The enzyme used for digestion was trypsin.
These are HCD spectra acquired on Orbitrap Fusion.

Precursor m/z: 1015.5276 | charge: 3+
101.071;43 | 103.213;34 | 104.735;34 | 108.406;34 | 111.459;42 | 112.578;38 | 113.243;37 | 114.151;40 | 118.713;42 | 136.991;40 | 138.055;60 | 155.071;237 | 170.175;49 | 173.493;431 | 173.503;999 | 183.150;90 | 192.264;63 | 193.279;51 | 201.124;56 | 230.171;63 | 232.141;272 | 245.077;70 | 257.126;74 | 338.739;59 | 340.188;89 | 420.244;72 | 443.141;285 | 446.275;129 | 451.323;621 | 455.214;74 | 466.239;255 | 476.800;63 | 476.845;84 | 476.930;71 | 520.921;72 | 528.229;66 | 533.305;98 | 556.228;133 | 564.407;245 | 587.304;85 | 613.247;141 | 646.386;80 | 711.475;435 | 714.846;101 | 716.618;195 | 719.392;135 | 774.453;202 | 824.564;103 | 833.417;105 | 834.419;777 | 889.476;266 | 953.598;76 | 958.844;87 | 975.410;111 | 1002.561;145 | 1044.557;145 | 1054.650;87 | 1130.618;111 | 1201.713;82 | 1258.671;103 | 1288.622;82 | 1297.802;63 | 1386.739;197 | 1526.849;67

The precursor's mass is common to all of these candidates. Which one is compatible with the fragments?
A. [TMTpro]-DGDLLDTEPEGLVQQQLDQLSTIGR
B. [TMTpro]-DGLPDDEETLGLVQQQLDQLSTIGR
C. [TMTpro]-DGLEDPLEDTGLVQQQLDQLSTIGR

Result: C, [TMTpro]-DGLEDPLEDTGLVQQQLDQLSTIGR. b and y ions with a match: 11 for A, 11 for B and 15 for C.

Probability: 0.99
Peak annotations:
834.419,b5
232.141,y2
889.476,y8
774.453,y7
1386.739,y12
1044.557,b7
1002.561,y9
719.392,b4
446.275,y4
1130.618,y10
1258.671,y11
533.305,y5
340.188,internal PLE
1288.622,b9
646.386,y6
455.214,internal LEDP
420.244,b1
101.071,immonium Q